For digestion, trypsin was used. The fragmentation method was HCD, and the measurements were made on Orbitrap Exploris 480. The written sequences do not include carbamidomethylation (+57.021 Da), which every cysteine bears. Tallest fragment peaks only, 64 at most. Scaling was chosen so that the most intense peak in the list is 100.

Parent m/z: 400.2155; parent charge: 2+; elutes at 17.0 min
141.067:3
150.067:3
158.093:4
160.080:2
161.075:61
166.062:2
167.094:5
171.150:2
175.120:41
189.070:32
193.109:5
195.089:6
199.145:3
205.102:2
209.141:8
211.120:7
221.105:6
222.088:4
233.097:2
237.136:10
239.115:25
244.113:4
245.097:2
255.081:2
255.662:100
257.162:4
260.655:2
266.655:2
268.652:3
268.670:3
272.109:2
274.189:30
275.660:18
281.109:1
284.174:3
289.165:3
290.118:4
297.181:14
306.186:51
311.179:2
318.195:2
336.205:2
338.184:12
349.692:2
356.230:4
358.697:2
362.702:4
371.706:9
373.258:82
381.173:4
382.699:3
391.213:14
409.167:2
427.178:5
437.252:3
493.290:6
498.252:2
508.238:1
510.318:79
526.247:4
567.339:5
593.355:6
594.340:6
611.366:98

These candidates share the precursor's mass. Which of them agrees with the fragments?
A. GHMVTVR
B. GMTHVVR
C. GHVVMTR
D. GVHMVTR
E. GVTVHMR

B, i.e. GMTHVVR. Matches among the b and y ions: 5 for A, 12 for B, 3 for C, 2 for D and 2 for E.

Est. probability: 99%
Peak annotations: {"y1-NH3": 158.093, "a2": 161.075, "internal VV-CO": 171.150, "y1": 175.120, "b2": 189.070, "internal VV": 199.145, "internal MT-CO": 205.102, "internal HV-CO": 209.141, "internal TH-CO": 211.120, "internal TH-H2O": 221.105, "internal MT": 233.097, "internal HV": 237.136, "internal TH": 239.115, "y4²⁺": 255.662, "y2-NH3": 257.162, "b3-H2O": 272.109, "y2": 274.189, "b3": 290.118, "y5-H2O²⁺": 297.181, "y5²⁺": 306.186, "internal HVV": 336.205, "internal THV": 338.184, "y3-NH3": 356.230, "y6-H2O²⁺": 362.702, "y6²⁺": 371.706, "y3": 373.258, "p-H2O²⁺": 391.213, "b4-H2O": 409.167, "b4": 427.178, "internal THVV": 437.252, "y4-NH3": 493.290, "a5": 498.252, "b5-H2O": 508.238, "y4": 510.318, "b5": 526.247, "y5-H2O": 593.355, "y5-NH3": 594.340, "y5": 611.366}